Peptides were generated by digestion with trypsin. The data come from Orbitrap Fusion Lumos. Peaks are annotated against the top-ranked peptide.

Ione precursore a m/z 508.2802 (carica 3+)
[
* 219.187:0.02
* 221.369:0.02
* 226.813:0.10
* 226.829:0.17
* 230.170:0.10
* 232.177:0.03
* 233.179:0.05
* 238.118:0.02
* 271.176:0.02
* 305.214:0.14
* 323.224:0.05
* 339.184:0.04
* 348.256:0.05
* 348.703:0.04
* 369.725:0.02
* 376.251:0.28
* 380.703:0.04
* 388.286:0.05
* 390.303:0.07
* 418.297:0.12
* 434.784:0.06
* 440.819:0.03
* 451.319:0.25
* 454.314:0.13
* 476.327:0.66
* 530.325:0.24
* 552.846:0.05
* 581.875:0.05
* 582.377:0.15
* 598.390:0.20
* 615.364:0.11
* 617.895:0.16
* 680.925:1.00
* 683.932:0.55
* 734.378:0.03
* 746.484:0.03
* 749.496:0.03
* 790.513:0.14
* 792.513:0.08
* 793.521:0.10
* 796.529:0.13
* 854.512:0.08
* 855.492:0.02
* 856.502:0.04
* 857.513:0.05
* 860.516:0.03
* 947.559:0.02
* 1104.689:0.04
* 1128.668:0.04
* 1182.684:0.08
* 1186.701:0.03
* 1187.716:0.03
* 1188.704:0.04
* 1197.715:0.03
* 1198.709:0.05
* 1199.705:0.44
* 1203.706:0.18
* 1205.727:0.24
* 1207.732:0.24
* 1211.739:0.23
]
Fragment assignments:
451.319,y(1) +K[TMTpro]
598.390,y(2) +F
376.251,b(1) +[TMTpro]-A
530.325,b(3) +PG
348.256,a(1)
305.214,whole tag
Sequences that fit: {"[TMTpro]-APGM[Oxidation]TM[Oxidation]FK[TMTpro]": "fairly confident"}
Molecular formula: C55[13C]14H113N11[15N]4O18S2
Precursor mass error: +0.5 ppm
Intensity explained: 16%
Backbone bonds with an ion: 4 of 7
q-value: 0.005
Precursor neutral mass: 1521.819 Da
Order not shown by the fragments: P2-G3, M4-M6